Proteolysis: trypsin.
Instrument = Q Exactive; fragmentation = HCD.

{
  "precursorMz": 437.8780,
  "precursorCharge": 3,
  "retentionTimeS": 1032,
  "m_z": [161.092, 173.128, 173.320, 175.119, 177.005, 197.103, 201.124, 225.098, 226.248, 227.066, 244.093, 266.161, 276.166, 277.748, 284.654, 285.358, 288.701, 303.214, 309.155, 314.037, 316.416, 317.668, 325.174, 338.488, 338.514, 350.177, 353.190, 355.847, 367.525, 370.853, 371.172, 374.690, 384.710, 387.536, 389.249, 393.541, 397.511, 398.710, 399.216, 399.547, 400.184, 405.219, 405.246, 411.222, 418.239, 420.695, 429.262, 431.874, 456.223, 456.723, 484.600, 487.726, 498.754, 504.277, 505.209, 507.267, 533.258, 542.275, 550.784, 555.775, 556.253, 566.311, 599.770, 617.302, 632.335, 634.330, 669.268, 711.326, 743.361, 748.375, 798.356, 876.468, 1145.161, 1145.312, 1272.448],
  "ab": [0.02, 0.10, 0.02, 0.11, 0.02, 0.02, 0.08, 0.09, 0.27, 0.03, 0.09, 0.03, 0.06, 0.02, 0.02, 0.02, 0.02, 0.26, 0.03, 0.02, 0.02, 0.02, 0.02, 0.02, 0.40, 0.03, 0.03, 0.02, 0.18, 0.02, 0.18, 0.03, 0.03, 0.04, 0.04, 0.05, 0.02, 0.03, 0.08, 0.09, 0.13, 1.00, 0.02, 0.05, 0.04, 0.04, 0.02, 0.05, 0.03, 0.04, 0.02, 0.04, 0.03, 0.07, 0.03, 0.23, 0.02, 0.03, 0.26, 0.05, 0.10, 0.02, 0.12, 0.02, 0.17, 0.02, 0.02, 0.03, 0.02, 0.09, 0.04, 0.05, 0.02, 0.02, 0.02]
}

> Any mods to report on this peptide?
Yes. The peptide carries the following: phosphorylation on S6.

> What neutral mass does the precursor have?
The neutral mass is 1310.612 Da, from (m/z − 1.00728) × 3.

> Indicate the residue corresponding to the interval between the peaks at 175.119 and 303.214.
The gap amounts to 128.095; the matching residue is lysine (K) at residue mass 128.095.

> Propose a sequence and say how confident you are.
- LSHKNS(+79.97)FDKR (secure, 99%)

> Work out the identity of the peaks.
* 175.12 = y1
* 303.21 = y2
* 418.24 = y3
* 487.73 = y7^2
* 556.25 = y8^2
* 371.17 = y8^3
* 599.77 = y9^2
* 400.18 = y9^3
* 201.12 = b2
* 505.21 = b8^2
* 634.33 = y5-98
* 317.67 = y5-98^2
* 748.38 = y6-98
* 374.69 = y6-98^2
* 876.47 = y7-98
* 507.27 = y8-98^2
* 550.78 = y9-98^2
* 325.17 = b6-98^2
* 398.71 = b7-98^2
* 456.22 = b8-98^2
* 173.13 = a2
* 405.22 = precursor-98^3
* 431.87 = precursor-18^3
* 197.10 = SH-28 internal
* 225.10 = SH internal
* 266.16 = HK internal
* 353.19 = SHK internal